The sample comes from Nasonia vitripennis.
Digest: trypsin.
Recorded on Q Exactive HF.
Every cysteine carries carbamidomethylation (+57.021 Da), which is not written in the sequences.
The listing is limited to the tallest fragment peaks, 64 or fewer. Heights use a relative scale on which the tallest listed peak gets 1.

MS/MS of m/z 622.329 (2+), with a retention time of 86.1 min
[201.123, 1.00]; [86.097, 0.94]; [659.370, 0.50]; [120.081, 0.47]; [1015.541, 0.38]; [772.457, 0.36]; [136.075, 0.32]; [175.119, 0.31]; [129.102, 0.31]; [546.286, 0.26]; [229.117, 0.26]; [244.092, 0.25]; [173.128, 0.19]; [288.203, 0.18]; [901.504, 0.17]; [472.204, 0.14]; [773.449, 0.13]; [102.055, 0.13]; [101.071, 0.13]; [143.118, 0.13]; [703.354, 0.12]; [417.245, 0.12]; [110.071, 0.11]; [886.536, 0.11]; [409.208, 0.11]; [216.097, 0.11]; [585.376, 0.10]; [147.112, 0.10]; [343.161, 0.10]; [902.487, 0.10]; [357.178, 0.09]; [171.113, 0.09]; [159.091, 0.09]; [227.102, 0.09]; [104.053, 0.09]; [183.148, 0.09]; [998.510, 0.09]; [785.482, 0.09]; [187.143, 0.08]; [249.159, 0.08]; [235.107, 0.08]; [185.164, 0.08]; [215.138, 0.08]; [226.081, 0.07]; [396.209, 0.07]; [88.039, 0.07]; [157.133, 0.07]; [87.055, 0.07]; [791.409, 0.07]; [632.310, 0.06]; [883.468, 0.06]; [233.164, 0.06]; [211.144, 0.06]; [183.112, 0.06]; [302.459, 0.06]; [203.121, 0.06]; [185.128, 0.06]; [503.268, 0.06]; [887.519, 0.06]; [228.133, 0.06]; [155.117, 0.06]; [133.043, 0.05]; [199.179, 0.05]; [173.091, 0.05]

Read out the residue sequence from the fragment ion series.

Precursor neutral mass is 1242.643 Da (m/z 622.329, charge state 2+).

y series, reading in from the C-terminus, initial value water plus a proton (19.018):
y1 175.119: +156.101 = R
y2 288.203: +113.084 = L/I
y3 417.245: +129.042 = E
y4 546.286: +129.041 = E
y5 659.370: +113.084 = L/I
y6 772.457: +113.087 = L/I
y7 901.504: +129.047 = E
y8 1015.541: +114.037 = N
Whole peptide (MH+) minus the last y ion: 228.11 = possibly D + L/I, or E + V, or M + P (order not shown)

In the b series, reading runs from the N-terminus and begins at a proton (1.007):
b2 229.117: +228.110 = possibly D + L/I, or E + V, or M + P (order not shown)
b3 343.161: +114.044 = N
b4 472.204: +129.043 = E

From these steps alone: <228.110>NELLEELR. I and L are not distinguished.

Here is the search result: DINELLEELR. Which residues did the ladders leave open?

228.110 Da is DI, whose residues add up to 228.111.
The whole peptide comes to 1242.646 Da, against 1242.643 measured.

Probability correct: 99%
What each peak is: 201.12 a2 | 86.10 imm. L/I | 659.37 y5 | 1015.54 y8 | 772.46 y6 | 175.12 y1 | 546.29 y4 | 229.12 b2 | 244.09 int(NE) | 288.20 y2 | 901.50 y7 | 472.20 b4 | 102.06 imm. E | 417.25 y3 | 216.10 int(NE-CO) | 343.16 b3 | 357.18 int(INE) | 998.51 y8-NH3 | 226.08 int(NE-H2O) | 88.04 a1 | 87.06 imm. N | 228.13 int(IN)